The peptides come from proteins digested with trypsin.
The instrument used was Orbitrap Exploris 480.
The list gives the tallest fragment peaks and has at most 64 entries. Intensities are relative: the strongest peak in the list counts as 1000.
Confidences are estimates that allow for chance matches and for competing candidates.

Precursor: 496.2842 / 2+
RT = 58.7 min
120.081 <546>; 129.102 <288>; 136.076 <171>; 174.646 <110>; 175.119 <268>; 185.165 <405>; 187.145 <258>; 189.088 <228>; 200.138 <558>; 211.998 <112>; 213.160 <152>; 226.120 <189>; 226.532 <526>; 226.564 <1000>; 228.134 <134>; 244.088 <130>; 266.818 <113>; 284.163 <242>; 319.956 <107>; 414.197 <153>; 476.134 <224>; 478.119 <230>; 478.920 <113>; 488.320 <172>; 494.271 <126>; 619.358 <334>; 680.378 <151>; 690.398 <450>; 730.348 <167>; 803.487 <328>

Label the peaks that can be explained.
y1	175.12
b2	189.09
b3-H2O	284.16
y4	488.32
y5	619.36
y6	690.40
y7	803.49

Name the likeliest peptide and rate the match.
STLAMSILR 99%

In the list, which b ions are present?
b2.

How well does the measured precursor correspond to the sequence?
Referenced to the computed m/z of 496.2839, the error is +0.7 ppm.